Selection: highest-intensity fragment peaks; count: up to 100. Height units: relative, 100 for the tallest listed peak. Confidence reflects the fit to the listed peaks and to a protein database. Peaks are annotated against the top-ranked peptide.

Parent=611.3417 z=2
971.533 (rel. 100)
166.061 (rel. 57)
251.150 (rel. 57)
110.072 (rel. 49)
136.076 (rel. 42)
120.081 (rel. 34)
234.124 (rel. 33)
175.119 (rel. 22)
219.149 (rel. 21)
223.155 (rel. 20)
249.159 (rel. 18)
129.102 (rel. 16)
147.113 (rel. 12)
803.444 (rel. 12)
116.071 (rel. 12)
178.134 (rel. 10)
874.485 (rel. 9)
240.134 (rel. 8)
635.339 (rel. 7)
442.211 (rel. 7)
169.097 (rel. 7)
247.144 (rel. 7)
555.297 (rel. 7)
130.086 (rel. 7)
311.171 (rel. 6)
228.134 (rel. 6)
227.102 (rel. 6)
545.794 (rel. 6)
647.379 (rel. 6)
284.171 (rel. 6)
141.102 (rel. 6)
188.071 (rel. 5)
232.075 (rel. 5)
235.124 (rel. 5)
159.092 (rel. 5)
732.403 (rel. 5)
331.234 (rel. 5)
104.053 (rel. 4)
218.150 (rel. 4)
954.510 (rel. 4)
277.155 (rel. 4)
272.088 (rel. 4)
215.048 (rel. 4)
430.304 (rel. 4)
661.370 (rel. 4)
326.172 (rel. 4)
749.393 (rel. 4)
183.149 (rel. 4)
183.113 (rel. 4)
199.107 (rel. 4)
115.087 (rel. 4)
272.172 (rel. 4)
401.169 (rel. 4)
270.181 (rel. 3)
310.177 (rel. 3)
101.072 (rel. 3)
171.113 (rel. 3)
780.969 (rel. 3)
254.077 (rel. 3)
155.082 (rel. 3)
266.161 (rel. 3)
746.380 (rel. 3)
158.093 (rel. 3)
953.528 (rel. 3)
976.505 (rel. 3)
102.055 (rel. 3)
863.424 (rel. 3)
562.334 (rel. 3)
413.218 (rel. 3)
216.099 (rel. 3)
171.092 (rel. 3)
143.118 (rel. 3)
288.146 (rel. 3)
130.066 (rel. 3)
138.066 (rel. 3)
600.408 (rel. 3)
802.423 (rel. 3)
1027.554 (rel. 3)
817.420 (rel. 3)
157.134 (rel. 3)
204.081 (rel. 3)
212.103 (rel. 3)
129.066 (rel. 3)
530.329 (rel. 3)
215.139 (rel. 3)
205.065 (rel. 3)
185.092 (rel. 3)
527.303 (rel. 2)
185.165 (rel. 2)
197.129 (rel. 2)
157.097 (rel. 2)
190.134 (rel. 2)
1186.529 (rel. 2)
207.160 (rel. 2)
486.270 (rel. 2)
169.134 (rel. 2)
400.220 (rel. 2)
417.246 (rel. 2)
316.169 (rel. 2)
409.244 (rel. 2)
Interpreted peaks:
y1 +R	175.119
y3 +LE	417.246
y4 +L	530.329
y5 +M	661.370
y6 +A	732.403
y7 +A	803.444
y8 +A	874.485
y9 +P	971.533
y9 2+	486.270
b2 +IH	251.150
y1-NH3	158.093
y3-NH3	400.220
y9-H2O	953.528
y9-NH3	954.510
y10-H2O 2+	545.794
a2	223.155
int PAA	240.134
int PAAA	311.171
int AML	316.169
int PAAAM	442.211
int PAAAML	555.297
imm. E	102.055
imm. M	104.053
imm. H	110.072
Best hit: IHPAAAMLLER
Certainty: almost certain, 99%
Next best: none found
Mods: none
Mass error: -0.9 ppm
Matched intensity: 41%
Cleavages seen: 8 of 10
Protein: Benzoate 4-monooxygenase cytochrome P450 (NCU06327, V5IQ66)
Location: 387-397
Taxon: Neurospora crassa
Precursor neutral mass: 1220.669 Da
Residues whose order the peaks leave open: I1-H2, L9-E10

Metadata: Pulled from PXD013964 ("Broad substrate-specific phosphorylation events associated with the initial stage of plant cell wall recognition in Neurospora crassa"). The sample was sourced from Neurospora crassa. Sample details: strain: FGSC 2489; genotype: wild type; medium: Vogel's salts, pre-grown on 2% sucrose; treatment: glucomannodextrins; dose: 2 mM; time: 2 minute. Protein cleavage by trypsin. MS/MS acquired on Q Exactive.